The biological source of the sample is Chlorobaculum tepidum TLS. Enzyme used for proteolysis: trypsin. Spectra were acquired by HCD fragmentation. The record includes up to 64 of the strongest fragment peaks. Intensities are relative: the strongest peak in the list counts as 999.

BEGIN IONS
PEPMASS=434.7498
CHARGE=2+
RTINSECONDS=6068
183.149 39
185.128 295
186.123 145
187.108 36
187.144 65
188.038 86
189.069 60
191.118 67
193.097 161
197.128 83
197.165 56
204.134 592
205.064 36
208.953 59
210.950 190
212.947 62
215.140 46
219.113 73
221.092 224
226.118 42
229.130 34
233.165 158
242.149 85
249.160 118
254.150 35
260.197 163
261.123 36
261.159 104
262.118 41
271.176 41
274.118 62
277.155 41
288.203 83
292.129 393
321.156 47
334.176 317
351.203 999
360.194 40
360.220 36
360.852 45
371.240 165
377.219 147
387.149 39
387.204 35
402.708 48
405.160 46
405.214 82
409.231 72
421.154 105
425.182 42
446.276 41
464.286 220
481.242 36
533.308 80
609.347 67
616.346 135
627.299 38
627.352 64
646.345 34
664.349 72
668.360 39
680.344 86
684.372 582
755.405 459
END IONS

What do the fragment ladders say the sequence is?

Since the precursor at m/z 434.7498 has charge 2+, its neutral mass is 867.485 Da.

y ladder from the C-terminus, baseline water + proton = 19.018:
y2 204.134: +185.116 = a gap that could be G + K
y3 351.203: +147.069 = F
y4 464.286: +113.083 = L/I
y5 627.352: +163.066 = Y
y6 684.372: +57.020 = G
y7 755.405: +71.033 = A
Between the last y ion and the whole peptide (MH+): 113.09 = L/I

From the N-terminus, the b series, with one proton (1.007) as its origin:
b2 185.128: +184.121 = a gap that could be A + L/I
b3 242.149: +57.021 = G
b4 405.214: +163.065 = Y

Result: LAGYLF<gap 185.116>, incomplete where a mass is shown. Read L as L or I.

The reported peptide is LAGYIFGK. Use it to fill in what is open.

Gap 185.116 -> GK (185.116)
Whole peptide: calculated 867.485 Da, measured 867.485.

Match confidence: high
Annotated peaks:
| m/z | ion |
|---|---|
| 185.128 | b(2) |
| 186.123 | y(2)-H2O |
| 187.108 | y(2)-NH3 |
| 193.097 | int. GY-CO |
| 204.134 | y(2) |
| 221.092 | int. GY |
| 233.165 | int. IF-CO |
| 242.149 | b(3) |
| 249.160 | int. YI-CO |
| 261.159 | int. IF |
| 277.155 | int. YI |
| 292.129 | int. AGY |
| 334.176 | y(3)-NH3 |
| 351.203 | y(3) |
| 377.219 | a(4) |
| 387.204 | b(4)-H2O |
| 405.214 | b(4) |
| 446.276 | y(4)-H2O |
| 464.286 | y(4) |
| 481.242 | int. GYIF |
| 627.352 | y(5) |
| 684.372 | y(6) |
| 755.405 | y(7) |